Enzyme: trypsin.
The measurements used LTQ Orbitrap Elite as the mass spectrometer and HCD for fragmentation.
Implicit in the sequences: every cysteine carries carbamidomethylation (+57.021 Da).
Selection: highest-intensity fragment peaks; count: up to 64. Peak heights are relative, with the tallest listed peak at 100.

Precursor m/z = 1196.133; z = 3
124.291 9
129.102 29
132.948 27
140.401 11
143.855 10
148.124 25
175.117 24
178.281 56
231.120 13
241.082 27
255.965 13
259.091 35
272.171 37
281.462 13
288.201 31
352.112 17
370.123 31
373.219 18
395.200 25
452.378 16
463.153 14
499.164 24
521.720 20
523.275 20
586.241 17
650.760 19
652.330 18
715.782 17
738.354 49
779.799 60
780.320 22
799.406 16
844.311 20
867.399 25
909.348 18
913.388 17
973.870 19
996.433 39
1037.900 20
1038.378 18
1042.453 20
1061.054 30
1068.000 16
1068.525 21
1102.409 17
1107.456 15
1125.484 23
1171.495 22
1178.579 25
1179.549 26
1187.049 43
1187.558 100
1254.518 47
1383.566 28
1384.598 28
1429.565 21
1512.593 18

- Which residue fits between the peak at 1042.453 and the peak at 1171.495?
  Here the gap is 129.042, a match for glutamate (E) with its residue mass of 129.043.

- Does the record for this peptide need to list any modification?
  Nope.

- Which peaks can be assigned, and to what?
  y1 175.117; y2 272.171; y3 373.219; b8 2+ 521.720; b4 523.275; b9 2+ 586.241; b10 2+ 650.760; y6 738.354; b12 2+ 779.799; y7 867.399; b7 913.388; y8 996.433; b16 2+ 1037.900; b8 1042.453; b17 2+ 1102.409; y9-H2O 1107.456; y9 1125.484; b9 1171.495; y10 1254.518; y11 1383.566; b11 1429.565; y12 1512.593

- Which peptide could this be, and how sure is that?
  TRQHCTEEEEEEEEEEEEEEEESFMTPR
Probability correct: 99%